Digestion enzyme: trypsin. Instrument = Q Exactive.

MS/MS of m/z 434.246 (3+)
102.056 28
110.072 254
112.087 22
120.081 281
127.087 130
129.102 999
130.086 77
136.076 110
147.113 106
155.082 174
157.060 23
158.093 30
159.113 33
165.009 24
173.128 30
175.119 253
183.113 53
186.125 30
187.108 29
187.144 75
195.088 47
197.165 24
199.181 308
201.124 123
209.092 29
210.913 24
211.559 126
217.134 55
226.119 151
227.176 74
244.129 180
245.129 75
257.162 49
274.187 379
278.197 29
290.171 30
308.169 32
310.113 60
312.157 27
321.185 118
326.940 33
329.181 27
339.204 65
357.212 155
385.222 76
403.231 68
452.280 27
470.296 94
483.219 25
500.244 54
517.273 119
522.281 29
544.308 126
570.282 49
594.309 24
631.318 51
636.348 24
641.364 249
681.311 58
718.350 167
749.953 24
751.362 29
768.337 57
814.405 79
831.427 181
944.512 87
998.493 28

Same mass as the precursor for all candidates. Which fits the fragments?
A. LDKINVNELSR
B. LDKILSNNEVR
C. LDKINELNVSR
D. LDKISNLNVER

Answer: B (LDKILSNNEVR).

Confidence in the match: 99%
Peak assignments:
m/z 102.056: E immonium
m/z 112.087: R-NH3 immonium
m/z 158.093: y(1)-NH3
m/z 175.119: y(1)
m/z 201.124: a(2)
m/z 257.162: y(2)-NH3
m/z 274.187: y(2)
m/z 339.204: b(3)-H2O
m/z 357.212: b(3)
m/z 385.222: y(3)-H2O
m/z 403.231: y(3)
m/z 452.280: b(4)-H2O
m/z 470.296: b(4)
m/z 500.244: y(4)-NH3
m/z 517.273: y(4)
m/z 631.318: y(5)
m/z 718.350: y(6)
m/z 814.405: y(7)-NH3
m/z 831.427: y(7)
m/z 944.512: y(8)